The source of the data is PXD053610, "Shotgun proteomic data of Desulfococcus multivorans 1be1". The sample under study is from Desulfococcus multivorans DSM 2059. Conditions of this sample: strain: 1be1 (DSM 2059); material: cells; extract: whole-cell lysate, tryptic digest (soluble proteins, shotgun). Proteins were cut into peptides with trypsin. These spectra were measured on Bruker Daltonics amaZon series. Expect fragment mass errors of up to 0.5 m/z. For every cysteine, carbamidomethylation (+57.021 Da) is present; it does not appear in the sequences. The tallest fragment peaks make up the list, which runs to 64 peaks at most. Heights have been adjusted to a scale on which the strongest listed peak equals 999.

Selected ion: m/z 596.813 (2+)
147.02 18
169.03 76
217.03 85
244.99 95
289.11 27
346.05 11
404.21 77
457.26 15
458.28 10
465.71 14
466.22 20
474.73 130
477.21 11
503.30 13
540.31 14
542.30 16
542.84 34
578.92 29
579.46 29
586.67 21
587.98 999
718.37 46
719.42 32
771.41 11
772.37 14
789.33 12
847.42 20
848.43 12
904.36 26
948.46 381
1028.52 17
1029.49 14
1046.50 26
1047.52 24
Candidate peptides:
1. LMTENTVDAAK (0.99)
Modified residues: none
Calculated mass: 1191.5805 Da
Bond coverage: 5 of 10
Source protein: Desulfoferrodoxin (dsmv_0397, S7TP31)
Protein's organism: Desulfococcus multivorans
Neutral mass: 1191.611 Da
Fragment matches: 289.11 -> y3, 404.21 -> y4, 718.37 -> y7, 948.46 -> y9, 474.73 -> y9^2, 244.99 -> b2, 789.33 -> b7, 904.36 -> b8, 1046.50 -> b10, 772.37 -> b7-NH3, 217.03 -> a2, 587.98 -> prec-H2O^2